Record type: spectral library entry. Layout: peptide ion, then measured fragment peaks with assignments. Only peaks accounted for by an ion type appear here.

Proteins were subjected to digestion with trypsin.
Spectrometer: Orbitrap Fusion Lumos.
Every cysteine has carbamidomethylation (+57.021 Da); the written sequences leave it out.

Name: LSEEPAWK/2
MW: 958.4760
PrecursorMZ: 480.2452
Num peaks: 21
102.0548 83 Imm-E
129.1021 150 y1-H2O+
130.0862 78 y1-NH3+
147.1125 156 y1+
173.1286 270 a2+
183.1126 76 b2-H2O+
201.1236 202 b2+
217.0822 75 int(SE)
231.0978 100 int(EE-CO)
241.0823 84 int(EE-H2O)
259.0929 119 int(EE)
333.1927 369 y2+
346.1243 62 int(SEE)
355.1762 130 int(PAW)
501.2821 964 y4+
612.3140 177 y5-H2O+
630.3248 211 y5+
741.3579 118 y6-H2O+
759.3670 304 y6+
828.3889 101 y7-H2O+
846.3965 999 y7+
How sure: high, 99%

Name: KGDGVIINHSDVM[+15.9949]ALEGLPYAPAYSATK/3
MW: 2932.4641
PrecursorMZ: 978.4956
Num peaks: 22
169.0970 81 b2-NH3+
233.1281 129 int(PY-CO)
261.1234 178 int(PY)
332.1597 292 int(PYA)
406.2288 154 y4+
419.1929 82 int(PAYS)
457.2399 89 b5+
490.2247 107 int(PAYSA)
560.2782 85 b11-NH3++
569.2889 164 y5+
570.3204 107 b6+
663.3073 94 int(PYAPAY)
683.4109 75 b7+
737.3788 947 y7+
783.8967 101 b15++
797.4518 82 b8+
808.4191 340 y8+
1068.5250 999 y10+
1136.5500 924 b11+
1235.6354 355 b12+
1382.6689 806 b13+
1453.7048 442 b14+
How sure: high, 99%

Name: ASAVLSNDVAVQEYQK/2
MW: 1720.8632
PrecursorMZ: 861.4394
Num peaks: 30
159.0760 107 b2+
212.1026 999 b3-H2O+
228.1345 102 int(VQ)
230.1132 494 b3+
257.1604 100 y2-H2O+
258.1087 126 int(QE)
258.1443 329 y2-NH3+
275.1715 100 y2+
292.1285 102 int(YQ)
301.1867 371 a4+
317.1087 154 int(SND)
329.1821 378 b4+
357.1762 100 int(VQE)
421.1704 111 int(QEY)
428.2149 100 int(AVQE)
430.1937 101 int(LSND)
438.2331 322 y3+
442.2629 93 b5+
567.2742 354 y4+
677.3267 125 y5-H2O+
678.3087 382 y5-NH3+
695.3328 365 y5+
794.3988 428 y6+
865.4360 534 y7+
964.5002 257 y8+
1079.5322 245 y9+
1193.5774 212 y10+
1280.6050 502 y11+
1376.6620 107 y12-NH3+
1393.7009 238 y12+
How sure: high, 99%

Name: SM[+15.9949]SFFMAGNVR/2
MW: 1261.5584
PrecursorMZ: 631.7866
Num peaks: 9
175.1188 709 y1+
235.0736 288 b2+
258.1085 227 b3-CH4SO+
445.2514 255 y4+
516.2926 445 y5+
647.3329 478 y6+
794.3979 999 y7+
941.4717 345 y8+
1028.4989 970 y9+
How sure: high, 99%